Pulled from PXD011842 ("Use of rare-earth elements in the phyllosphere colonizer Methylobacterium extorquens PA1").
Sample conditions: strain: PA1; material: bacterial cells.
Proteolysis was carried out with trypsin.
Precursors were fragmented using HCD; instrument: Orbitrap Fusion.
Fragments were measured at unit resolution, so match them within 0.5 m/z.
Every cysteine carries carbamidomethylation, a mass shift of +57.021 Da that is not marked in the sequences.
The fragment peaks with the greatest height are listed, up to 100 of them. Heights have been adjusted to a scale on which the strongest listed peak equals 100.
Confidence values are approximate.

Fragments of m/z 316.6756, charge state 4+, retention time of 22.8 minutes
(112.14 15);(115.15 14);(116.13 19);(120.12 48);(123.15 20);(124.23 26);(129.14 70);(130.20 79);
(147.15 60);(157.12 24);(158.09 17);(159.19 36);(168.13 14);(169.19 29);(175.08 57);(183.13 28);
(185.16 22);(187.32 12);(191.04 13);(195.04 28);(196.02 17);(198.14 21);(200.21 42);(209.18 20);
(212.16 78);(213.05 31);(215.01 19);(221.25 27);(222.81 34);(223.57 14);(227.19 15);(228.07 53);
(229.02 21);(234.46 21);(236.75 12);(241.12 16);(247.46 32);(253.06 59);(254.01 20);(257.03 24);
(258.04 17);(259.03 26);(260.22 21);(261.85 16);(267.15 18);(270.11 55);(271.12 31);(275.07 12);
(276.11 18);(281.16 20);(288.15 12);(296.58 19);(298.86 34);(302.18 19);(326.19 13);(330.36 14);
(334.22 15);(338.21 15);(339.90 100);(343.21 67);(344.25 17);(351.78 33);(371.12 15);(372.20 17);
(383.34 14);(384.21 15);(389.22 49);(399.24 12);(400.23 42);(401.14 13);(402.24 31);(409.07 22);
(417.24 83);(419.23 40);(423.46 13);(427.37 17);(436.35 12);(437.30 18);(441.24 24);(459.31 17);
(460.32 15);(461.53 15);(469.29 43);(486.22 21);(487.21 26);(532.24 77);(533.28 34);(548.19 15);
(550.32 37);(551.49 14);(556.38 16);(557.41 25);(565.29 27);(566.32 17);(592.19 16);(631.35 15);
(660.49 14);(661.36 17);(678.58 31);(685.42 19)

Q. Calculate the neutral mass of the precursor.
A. Mass (neutral) 1262.673 Da, computed as (m/z − 1.00728) × 4.

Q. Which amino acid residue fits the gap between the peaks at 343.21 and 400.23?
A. Taking the difference yields 57.02, in agreement with glycine (G), residue mass 57.02.

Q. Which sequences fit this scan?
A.
  RADGSVIRFDK (confidence 99%)

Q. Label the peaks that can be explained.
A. 147.15 is y1, 565.29 is y4, 678.58 is y5, 339.90 is y5^2, 389.22 is y6^2, 228.07 is b2, 343.21 is b3, 400.23 is b4, 487.21 is b5, 200.21 is a2, 129.14 is a1 or y1-H2O, 120.12 is imm F, 401.14 is b4+i

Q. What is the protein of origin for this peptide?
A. Large ribosomal subunit protein uL14 (rplN, A9W4T0), residues 71 to 81.

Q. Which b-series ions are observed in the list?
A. b2, b3, b4 and b5.